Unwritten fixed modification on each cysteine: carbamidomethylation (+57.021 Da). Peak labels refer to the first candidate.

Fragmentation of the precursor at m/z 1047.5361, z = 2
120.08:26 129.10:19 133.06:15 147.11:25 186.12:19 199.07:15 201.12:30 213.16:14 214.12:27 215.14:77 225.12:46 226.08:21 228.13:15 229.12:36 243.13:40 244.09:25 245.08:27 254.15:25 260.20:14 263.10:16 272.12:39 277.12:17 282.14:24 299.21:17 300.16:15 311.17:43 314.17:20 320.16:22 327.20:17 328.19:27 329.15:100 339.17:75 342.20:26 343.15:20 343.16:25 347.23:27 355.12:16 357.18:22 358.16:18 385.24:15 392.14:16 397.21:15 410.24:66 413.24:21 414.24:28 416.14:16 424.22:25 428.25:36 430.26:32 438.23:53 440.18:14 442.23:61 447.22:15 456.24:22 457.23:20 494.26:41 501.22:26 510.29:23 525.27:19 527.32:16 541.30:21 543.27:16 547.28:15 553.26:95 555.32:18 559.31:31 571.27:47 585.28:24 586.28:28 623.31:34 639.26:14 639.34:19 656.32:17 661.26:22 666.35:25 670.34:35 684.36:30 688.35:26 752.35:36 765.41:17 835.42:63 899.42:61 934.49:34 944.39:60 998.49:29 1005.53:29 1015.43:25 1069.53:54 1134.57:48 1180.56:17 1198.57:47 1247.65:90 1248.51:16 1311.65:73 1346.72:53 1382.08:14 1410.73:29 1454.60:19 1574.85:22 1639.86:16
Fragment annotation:
ion	m/z
y1	147.11
y2	260.20
y3	347.23
y4	494.26
y5	623.31
y6	752.35
y7	899.42
y8	998.49
y9	1069.53
y10	1198.57
y11	1311.65
y12	1410.73
b2	243.13
b3	300.16
b4	357.18
b5	456.24
b6	571.27
b7	684.36
y1-H2O	129.10
y4-CH4SO	430.26
y5-CH4SO	559.31
y6-CH4SO	688.35
y7-CH4SO	835.42
y8-CH4SO	934.49
y9-CH4SO	1005.53
y10-CH4SO	1134.57
y10-H2O	1180.56
y11-CH4SO	1247.65
y12-CH4SO	1346.72
b2-H2O	225.12
b3-H2O	282.14
b4-H2O	339.17
b5-H2O	438.23
b6-H2O	553.26
b7-H2O	666.35
b8-H2O	765.41
a2	215.14
a5	428.25
a6	543.27
internal-GGV	214.12
internal-LGG	228.13
internal-GVD	272.12
internal-IEA	314.17
internal-LGGV	327.20
internal-VDL	328.19
internal-GGVD	329.15
internal-VIE	342.20
internal-VIEA	413.24
internal-EAVF	447.22
Imm-F	120.08
What it could be: {"ELGGVDLVIEAVFEEM[Oxidation]SLK": 0.99}
Molecular formula: C93H152N20O32S
Calculated mass: 2093.0602 Da
Backbone bonds with an ion: 17 of 18
Source protein: Peroxisomal bifunctional enzyme (EHHADH, Q08426)
Species: Homo sapiens
Observed mass: 2093.058 Da
Stretches of unproven order: E1-L2

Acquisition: Sampled organism(s): Homo sapiens. Sample details: clinical group: histologically normal; time: adult; material: liver; extract: SDS-PAGE gel protein fractionation; method: gel fractionation, LTQ Orbitrap Elite; fraction: 07. The proteins underwent trypsin digestion. The technique used to fragment the peptides was HCD.